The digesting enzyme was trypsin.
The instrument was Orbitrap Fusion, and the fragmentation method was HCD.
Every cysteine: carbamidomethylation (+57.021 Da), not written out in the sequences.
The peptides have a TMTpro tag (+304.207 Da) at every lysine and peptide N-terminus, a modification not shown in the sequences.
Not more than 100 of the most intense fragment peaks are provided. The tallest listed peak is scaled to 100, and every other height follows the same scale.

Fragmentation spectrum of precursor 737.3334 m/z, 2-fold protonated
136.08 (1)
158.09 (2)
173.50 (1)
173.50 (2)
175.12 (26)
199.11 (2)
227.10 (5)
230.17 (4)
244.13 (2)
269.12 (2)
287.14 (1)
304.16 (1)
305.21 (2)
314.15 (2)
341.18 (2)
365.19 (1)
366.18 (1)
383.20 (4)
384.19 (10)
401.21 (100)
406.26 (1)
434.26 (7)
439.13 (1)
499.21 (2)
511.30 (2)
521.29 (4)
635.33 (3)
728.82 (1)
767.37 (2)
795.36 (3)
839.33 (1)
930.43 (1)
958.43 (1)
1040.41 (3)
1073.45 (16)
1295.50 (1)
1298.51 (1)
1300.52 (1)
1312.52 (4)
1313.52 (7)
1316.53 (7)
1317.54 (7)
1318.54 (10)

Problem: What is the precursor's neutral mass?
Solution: Multiplying (m/z − 1.00728) by 2 gives a neutral mass of 1472.652 Da.

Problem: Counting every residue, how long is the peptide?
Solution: The peptide is 9 residues long.

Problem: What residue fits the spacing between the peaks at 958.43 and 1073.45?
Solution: Gap of 115.02 observed, consistent with residue mass 115.03 for aspartate (D).

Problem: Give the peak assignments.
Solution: y1 (175.12); y2 (304.16); y3 (401.21); y6 (839.33); y8 (1040.41); b1 (434.26); b2 (521.29); b3 (635.33); b4 (795.36); b5 (958.43); b6 (1073.45); y1-NH3 (158.09); y2-NH3 (287.14); y3-H2O (383.20); y3-NH3 (384.19); y4-NH3 (499.21); a1 (406.26); a4 (767.37); a5 (930.43); parent-NH3²⁺ (728.82); internal PE-CO (199.11); internal PE (227.10); internal CYD (439.13); Imm-Y (136.08); whole tag (305.21)

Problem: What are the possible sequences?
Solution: ESNCYDPER
Probability correct: 99%
Not ruled out: nothing close

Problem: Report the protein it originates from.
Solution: Clathrin heavy chain 1 (Cltc, P11442), residues 750 to 758.

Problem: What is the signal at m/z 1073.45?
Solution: mz=1073.45; ion=b6; description=the first 6 residues (ESNCYD), charge 1+